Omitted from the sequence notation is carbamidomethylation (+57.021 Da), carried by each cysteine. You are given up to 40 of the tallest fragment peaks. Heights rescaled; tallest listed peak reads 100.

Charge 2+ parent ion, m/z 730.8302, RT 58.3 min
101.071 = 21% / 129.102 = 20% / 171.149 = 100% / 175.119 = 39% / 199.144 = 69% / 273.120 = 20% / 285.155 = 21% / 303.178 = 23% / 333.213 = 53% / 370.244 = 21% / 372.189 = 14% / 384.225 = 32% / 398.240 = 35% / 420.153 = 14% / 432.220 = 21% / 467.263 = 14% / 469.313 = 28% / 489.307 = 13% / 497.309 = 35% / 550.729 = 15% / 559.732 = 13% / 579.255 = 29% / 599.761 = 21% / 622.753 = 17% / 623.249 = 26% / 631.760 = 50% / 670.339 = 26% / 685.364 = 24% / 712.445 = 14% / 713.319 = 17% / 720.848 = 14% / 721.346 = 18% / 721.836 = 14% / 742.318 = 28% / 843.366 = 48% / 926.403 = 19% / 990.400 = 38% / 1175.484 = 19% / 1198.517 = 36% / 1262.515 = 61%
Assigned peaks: 175.119 -> y1 +R | 303.178 -> y2 +Q | 432.220 -> y3 +E | 579.255 -> y4 +M(+15.99) | 742.318 -> y5 +Y | 843.366 -> y6 +T | 990.400 -> y7 +M(+15.99) | 559.732 -> y8^2+ +Q | 1175.484 -> y9 +G | 1262.515 -> y10 +S | 631.760 -> y10^2+ | 199.144 -> b2 +VV | 926.403 -> y7-CH4SO | 550.729 -> y8-H2O^2+ | 1198.517 -> y10-CH4SO | 599.761 -> y10-CH4SO^2+ | 622.753 -> y10-H2O^2+ | 623.249 -> y10-NH3^2+ | 171.149 -> a2 | 273.120 -> int SGQ | 372.189 -> int VSGQ | 420.153 -> int SGQM(+15.99) | 101.071 -> Imm-Q
Likeliest peptide: VVSGQM(+15.99)TYM(+15.99)EQR (near certain, 99%)
PTMs: oxidation on M6 and oxidation on M9
Calculated mass: 1459.6436 Da
Explained intensity: 65%
Bonds covered: 10 of 11
Stretches of unproven order: none

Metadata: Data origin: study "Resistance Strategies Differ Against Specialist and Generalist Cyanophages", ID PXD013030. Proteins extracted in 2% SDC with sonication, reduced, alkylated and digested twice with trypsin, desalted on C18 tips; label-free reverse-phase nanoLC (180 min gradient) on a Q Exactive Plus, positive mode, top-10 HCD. Experimental condition: organism: Synechococcus; treatment: cyanophage infection. Proteins were proteolysed with trypsin. Fragmentation = HCD.